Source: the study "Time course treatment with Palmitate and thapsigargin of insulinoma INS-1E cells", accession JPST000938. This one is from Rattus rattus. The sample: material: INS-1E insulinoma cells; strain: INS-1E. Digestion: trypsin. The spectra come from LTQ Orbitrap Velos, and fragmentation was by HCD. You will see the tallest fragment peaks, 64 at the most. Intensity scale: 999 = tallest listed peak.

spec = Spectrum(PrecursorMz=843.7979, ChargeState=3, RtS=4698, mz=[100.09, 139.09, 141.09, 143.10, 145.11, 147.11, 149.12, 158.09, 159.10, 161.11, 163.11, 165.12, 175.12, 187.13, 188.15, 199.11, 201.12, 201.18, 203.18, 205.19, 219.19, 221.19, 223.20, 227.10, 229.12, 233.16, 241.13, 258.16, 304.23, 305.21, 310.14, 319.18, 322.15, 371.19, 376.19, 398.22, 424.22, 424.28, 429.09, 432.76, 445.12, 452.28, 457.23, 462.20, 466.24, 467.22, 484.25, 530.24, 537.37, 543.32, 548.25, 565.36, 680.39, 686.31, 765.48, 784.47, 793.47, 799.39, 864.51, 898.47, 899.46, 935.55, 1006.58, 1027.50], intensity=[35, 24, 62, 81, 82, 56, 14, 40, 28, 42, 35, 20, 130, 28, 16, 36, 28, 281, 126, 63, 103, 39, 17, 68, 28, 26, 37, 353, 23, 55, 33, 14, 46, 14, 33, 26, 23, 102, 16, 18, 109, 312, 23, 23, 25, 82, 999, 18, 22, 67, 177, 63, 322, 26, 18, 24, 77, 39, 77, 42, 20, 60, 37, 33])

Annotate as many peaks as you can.
158.09 -> y1-17; 175.12 -> y1; 258.16 -> y2-64; 305.21 -> cleaved tag; 322.15 -> y2; 371.19 -> internal DIAA; 424.28 -> a1; 452.28 -> b1; 484.25 -> y4-64; 530.24 -> y4-18; 537.37 -> a2; 548.25 -> y4; 565.36 -> b2; 680.39 -> b3; 686.31 -> y6-64; 765.48 -> a4; 784.47 -> b9^2; 793.47 -> b4; 799.39 -> y7-64; 864.51 -> b5; 898.47 -> y8-64; 899.46 -> y8-64 13C; 935.55 -> b6; 1006.58 -> b7; 1027.50 -> y9-64

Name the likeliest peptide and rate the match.
[iTRAQ8plex]-FIDIAAAK[iTRAQ8plex]EVLSDPEM[Oxidation]R
Probability correct: 0.99